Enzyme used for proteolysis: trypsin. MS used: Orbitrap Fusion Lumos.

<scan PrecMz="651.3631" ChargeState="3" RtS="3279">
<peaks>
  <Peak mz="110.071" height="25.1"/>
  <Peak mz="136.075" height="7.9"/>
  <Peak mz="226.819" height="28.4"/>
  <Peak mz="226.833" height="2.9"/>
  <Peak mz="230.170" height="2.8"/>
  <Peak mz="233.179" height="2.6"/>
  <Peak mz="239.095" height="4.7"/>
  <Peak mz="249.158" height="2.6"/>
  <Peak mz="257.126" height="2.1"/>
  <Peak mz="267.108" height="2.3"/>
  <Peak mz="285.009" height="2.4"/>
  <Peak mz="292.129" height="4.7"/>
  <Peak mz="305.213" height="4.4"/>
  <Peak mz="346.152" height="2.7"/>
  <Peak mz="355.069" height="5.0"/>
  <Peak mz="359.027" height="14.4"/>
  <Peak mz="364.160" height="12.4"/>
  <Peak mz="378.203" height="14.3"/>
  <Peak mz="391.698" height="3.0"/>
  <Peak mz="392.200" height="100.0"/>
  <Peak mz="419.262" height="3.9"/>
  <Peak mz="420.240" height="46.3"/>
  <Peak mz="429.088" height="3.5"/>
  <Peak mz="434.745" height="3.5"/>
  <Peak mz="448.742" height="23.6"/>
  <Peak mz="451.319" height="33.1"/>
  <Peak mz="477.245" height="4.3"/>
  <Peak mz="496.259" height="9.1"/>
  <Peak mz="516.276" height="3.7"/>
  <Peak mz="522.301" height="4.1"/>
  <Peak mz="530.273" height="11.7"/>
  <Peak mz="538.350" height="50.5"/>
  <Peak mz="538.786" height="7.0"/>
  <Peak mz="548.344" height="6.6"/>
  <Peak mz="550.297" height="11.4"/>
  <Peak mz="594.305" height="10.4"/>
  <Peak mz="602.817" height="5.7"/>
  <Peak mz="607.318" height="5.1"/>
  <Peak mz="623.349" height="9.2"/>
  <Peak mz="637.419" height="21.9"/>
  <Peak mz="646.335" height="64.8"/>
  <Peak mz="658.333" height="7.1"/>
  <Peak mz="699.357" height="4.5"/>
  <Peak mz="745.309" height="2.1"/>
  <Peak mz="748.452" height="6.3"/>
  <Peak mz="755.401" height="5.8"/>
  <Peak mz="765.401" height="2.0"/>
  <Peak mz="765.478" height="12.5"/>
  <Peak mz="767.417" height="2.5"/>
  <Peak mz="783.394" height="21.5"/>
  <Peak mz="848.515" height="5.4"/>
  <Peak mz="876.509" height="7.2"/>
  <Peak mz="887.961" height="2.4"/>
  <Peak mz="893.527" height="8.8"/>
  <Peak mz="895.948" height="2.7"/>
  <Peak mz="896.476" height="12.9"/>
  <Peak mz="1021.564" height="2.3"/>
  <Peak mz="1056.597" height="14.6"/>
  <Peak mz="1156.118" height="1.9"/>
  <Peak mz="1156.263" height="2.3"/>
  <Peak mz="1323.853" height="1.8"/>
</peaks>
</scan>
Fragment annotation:
451.319  y1 +K(tmtpro)
538.350  y2 +S
637.419  y3 +V
765.478  y4 +Q
893.527  y5 +Q
1056.597  y6 +Y
420.240  b1 +(tmtpro)-D
646.335  b3 +PE
783.394  b4 +H
392.200  b4^2
896.476  b5 +I
448.742  b5^2
530.273  b6^2 +Y
594.305  b7^2 +Q
658.333  b8^2 +Q
748.452  y4-NH3
876.509  y5-NH3
699.357  b9-NH3^2
755.401  a4
257.126  QQ internal
267.108  EH internal
292.129  YQ internal
346.152  PEH-H2O internal
364.160  PEH internal
477.245  PEHI internal
110.071  imm(H)
136.075  imm(Y)
305.213  whole tag
Proposed sequence: (tmtpro)-DPEHIYQQVSK(tmtpro) [0.99]
Modifications: a TMTpro tag on the N-terminus and a TMTpro tag on K11 | Elemental formula: C75[13C]14H140N18[15N]4O26 | Monoisotopic mass: 1951.0660 Da | Mass error: +0.7 ppm | Intensity explained: 74% | Cleavages seen: 9 of 10 | Precursor neutral mass: 1951.067 Da | Residues whose order the peaks leave open: P2-E3